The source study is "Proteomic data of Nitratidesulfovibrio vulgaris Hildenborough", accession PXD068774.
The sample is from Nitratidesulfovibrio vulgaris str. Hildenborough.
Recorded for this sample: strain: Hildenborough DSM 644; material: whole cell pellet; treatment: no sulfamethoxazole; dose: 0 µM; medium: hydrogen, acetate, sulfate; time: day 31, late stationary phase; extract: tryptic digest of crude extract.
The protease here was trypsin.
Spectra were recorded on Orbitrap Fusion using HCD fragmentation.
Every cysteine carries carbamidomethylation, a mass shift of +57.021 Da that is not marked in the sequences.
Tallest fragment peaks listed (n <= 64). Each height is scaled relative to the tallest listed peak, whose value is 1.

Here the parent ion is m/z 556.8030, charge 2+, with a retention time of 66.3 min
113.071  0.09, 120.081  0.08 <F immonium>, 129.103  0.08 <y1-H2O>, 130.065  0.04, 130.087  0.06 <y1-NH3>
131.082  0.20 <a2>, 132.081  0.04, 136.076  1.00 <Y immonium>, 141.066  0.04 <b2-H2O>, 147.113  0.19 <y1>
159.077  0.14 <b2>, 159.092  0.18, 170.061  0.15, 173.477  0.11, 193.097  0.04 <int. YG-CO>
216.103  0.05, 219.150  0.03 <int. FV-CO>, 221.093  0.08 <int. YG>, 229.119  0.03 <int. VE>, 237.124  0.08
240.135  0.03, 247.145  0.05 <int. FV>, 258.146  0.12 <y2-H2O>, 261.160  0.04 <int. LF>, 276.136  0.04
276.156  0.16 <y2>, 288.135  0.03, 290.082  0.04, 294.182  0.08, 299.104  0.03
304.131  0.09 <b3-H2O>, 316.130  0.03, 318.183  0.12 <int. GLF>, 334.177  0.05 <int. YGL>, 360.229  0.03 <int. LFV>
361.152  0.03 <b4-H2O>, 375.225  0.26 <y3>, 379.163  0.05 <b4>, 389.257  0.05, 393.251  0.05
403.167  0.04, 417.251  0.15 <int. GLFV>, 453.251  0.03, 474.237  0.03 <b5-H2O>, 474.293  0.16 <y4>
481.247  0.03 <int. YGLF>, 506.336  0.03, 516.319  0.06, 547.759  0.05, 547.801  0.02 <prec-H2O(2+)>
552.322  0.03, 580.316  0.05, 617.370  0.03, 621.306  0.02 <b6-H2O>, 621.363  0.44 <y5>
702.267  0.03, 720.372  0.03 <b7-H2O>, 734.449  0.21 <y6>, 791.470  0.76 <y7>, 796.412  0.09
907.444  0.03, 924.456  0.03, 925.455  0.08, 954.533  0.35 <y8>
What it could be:
* GTYGLFVVEK [firm, 99%]
Formula: C53H81N11O15
Calculated monoisotopic mass: 1111.5914 Da
Mass error: +0.1 ppm
Share of listed intensity explained: 76%
Taxon: Nitratidesulfovibrio vulgaris
Neutral mass: 1111.591 Da
Residues the ladder does not order: G1-T2